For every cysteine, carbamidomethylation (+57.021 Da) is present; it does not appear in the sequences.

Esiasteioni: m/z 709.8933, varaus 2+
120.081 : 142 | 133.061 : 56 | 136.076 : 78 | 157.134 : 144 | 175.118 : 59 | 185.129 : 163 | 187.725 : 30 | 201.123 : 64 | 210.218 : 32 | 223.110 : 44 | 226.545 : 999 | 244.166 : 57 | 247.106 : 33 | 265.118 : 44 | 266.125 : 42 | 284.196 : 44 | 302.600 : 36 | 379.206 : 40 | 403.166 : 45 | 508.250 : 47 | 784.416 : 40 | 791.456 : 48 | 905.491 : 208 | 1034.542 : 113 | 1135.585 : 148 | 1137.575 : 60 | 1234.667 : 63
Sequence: AIVTEGGWIGLFR
Match probability: 99%
Runners-up: -
Chemical formula: C67H103N17O17
Precursor error: +0.2 ppm
Backbone bonds with an ion: 6 of 12
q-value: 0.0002
Neutral mass: 1417.772 Da
Order not fixed by the main ion series: A1-I2, W8-F12
Interpreted peaks:
120.081: immonium F
157.134: a2
175.118: y1
185.129: b2
284.196: b3
791.456: y6
905.491: y8
1034.542: y9
1135.585: y10
1234.667: y11

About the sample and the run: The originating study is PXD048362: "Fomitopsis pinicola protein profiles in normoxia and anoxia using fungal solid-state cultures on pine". Sampled organism(s): Fomitopsis pinicola. Peptides were produced with trypsin as the protease. The spectra were recorded on Orbitrap Exploris 480.